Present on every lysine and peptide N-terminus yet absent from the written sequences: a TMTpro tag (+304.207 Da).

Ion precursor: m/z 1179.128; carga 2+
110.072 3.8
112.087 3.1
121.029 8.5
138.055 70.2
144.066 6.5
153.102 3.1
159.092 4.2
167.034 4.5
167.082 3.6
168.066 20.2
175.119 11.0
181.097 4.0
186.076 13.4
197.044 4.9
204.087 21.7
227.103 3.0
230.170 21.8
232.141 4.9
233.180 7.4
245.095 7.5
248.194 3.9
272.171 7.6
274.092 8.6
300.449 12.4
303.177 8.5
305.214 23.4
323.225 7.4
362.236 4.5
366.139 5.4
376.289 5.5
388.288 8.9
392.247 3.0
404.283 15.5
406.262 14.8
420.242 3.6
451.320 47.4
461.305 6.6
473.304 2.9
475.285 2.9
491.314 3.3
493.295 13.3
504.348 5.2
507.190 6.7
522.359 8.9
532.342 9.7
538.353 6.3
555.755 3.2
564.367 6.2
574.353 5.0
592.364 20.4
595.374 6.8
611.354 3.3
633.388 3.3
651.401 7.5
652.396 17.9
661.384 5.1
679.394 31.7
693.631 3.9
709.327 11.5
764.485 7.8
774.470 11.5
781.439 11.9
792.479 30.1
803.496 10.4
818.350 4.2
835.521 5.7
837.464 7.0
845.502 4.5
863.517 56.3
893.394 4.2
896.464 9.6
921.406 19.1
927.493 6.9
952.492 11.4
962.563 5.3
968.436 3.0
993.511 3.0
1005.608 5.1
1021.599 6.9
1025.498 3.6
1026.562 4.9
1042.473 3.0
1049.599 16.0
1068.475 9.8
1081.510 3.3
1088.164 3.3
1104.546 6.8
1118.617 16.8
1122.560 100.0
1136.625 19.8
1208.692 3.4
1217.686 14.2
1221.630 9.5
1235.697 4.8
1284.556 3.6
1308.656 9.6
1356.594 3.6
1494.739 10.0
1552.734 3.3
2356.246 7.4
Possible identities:
1. TSVSLAWSVPEDEGGSK (99%)
Modifications: only the fixed ones
Chemical formula: C91[13C]14H167N21[15N]4O35
Theoretical neutral mass: 2356.2408 Da
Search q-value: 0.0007
Protein match: Titin (TTN, Q8WZ42)
Position in protein: 30974-30990
Order not fixed by the main ion series: P10-E11
Annotation: 159.092 Imm-W | 227.103 PE internal | 305.214 tag ion | 406.262 b_1 | 451.320 y_1 | 475.285 b_2-H2O | 493.295 b_2 | 538.353 y_2 | 564.367 a_3 | 574.353 b_3-H2O | 592.364 b_3 | 595.374 y_3 | 651.401 a_4 | 652.396 y_4 | 661.384 b_4-H2O | 679.394 b_4 | 764.485 a_5 | 774.470 b_5-H2O | 781.439 y_5 | 792.479 b_5 | 835.521 a_6 | 845.502 b_6-H2O | 863.517 b_6 | 896.464 y_6 | 1021.599 a_7 | 1049.599 b_7 | 1104.546 y_8-H2O | 1118.617 b_8-H2O | 1122.560 y_8 | 1136.625 b_8 | 1217.686 b_9-H2O | 1221.630 y_9 | 1235.697 b_9 | 1308.656 y_10 | 1494.739 y_11

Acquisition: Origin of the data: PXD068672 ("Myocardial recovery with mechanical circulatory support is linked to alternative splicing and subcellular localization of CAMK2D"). The biological material was derived from Homo sapiens. Recorded for this sample: material: left ventricular myocardium. Protein digestion was performed with trypsin. Spectra from Q Exactive HF-X. Processing: isotope clusters collapsed and converted to charge 1; other peaks left as measured.